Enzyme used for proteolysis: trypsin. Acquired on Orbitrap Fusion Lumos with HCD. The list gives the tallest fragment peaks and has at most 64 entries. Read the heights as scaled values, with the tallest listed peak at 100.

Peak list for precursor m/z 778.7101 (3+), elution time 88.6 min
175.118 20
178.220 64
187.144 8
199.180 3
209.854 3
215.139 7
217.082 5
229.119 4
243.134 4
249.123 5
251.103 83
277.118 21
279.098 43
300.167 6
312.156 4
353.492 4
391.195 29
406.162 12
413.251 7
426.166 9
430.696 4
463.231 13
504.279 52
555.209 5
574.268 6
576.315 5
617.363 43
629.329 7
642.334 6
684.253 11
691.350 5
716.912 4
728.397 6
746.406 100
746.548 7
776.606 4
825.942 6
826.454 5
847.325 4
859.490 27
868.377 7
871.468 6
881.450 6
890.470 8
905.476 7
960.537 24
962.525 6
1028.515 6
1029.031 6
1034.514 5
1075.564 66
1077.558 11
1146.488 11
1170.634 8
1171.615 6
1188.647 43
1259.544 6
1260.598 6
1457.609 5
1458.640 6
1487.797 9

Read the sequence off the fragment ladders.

The precursor has m/z 778.7101 and charge 3+, which gives a neutral mass of 2333.108 Da.

Reading the y ions from the C-terminus, with water plus a proton (19.018) as the start:
y1 175.118: +156.100 = R
y3 391.195: +216.077 = a gap that may be D + T, or E + S (this step gives no order)
y4 504.279: +113.084 = L/I
y5 617.363: +113.084 = L/I
y6 746.406: +129.043 = E
y7 859.490: +113.084 = L/I
y8 960.537: +101.047 = T
y9 1075.564: +115.027 = D
y10 1188.647: +113.083 = L/I
y12 1487.797: +299.150 = a gap that may be L/I + W (this step gives no order)
Between the last y ion and the whole peptide (MH+): 846.32 = an open gap

Stepping through the b ions from the N-terminus, beginning from a proton (1.007):
b2 279.098: +278.091 = a gap that may be D + Y, or F + M, or M + M(+15.99) (this step gives no order)
b3 426.166: +147.068 = F
b4 555.209: +129.043 = E
b5 684.253: +129.044 = E

The complement of y 1487.797 lies 163.07 from b 684.253: Y

Combined: <gap 278.091>FEEY<gap 299.150>LDTLELL<gap 216.077>R. These steps give only the mass of each gap. L stands for leucine or isoleucine, which have the same mass.

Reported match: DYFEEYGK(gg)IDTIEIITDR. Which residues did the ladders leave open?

278.091 = DY (calculated 278.090)
299.150 = GK(gg) (calculated 299.159)
216.077 = TD (calculated 216.075)
Its calculated mass is 2333.106 Da, and the precursor gives 2333.108.

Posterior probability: 99%
Fragment annotation:
175.118: y1
187.144: int TI-CO
215.139: int TI
217.082: int DT
229.119: int ID
243.134: int IE
249.123: int FE-CO
251.103: a2
277.118: int FE
279.098: b2
300.167: int GK(gg)
391.195: y3
406.162: int FEE
413.251: int GK(gg)I
426.166: b3
463.231: int YGK(gg)
504.279: y4
555.209: b4
576.315: int YGK(gg)I
617.363: y5
684.253: b5
728.397: y6-H2O
746.406: y6
825.942: y13^2
859.490: y7
881.450: y14-H2O^2
890.470: y14^2
960.537: y8
1028.515: y16^2
1075.564: y9
1170.634: y10-H2O
1171.615: y10-NH3
1188.647: y10
1487.797: y12